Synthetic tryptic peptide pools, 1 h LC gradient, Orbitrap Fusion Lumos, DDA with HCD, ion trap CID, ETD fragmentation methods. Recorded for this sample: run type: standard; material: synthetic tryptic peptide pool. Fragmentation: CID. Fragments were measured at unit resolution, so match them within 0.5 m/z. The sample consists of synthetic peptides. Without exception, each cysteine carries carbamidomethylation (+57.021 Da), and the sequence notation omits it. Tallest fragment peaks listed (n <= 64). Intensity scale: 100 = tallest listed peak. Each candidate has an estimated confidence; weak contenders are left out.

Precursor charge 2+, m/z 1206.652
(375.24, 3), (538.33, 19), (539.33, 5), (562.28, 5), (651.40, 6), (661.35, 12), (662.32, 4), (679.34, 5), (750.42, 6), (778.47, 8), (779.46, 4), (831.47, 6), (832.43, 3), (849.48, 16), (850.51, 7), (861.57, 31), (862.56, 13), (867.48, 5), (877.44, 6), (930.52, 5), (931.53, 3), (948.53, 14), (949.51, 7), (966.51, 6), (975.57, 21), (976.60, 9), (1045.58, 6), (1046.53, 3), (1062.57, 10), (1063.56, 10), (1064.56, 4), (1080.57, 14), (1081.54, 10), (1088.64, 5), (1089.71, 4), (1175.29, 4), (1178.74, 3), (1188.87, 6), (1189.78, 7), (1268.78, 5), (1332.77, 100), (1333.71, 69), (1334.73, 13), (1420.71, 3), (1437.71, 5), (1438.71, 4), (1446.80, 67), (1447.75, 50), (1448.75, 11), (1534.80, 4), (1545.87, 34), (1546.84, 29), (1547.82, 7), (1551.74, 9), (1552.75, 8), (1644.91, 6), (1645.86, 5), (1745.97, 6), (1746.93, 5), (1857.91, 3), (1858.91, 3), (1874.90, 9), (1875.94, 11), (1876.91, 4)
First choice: VASVFYTVVNPM[Oxidation]LNPLIYSLR, 99%
Modifications: oxidation on M12
Formula: C113H178N26O30S
Monoisotopic mass: 2411.2923 Da
Explained intensity: 81%
Cleavages seen: 11 of 20
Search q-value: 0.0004
Neutral mass: 2411.289 Da
Order not fixed by the main ion series: V1-Y6, P11-M12, P15-L16, S19-R21
Explained peaks:
* 375.24 = y3
* 538.33 = y4
* 539.33 = y4 13C
* 651.40 = y5
* 750.42 = b7-H2O
* 849.48 = b8-H2O
* 850.51 = b8-H2O 13C
* 861.57 = y7
* 862.56 = y7 13C
* 867.48 = b8
* 948.53 = b9-H2O
* 966.51 = b9
* 975.57 = y8
* 976.60 = y8 13C
* 1062.57 = b10-H2O
* 1080.57 = b10
* 1081.54 = b10 13C
* 1088.64 = y9
* 1089.71 = y9 13C
* 1332.77 = y11
* 1333.71 = y11 13C
* 1420.71 = b13-NH3
* 1437.71 = b13
* 1438.71 = b13 13C
* 1446.80 = y12
* 1447.75 = y12 13C
* 1534.80 = b14-NH3
* 1545.87 = y13
* 1546.84 = y13 13C
* 1551.74 = b14
* 1552.75 = b14 13C
* 1644.91 = y14
* 1645.86 = y14 13C
* 1745.97 = y15
* 1746.93 = y15 13C
* 1857.91 = b17-NH3
* 1858.91 = b17-NH3 13C
* 1874.90 = b17
* 1875.94 = b17 13C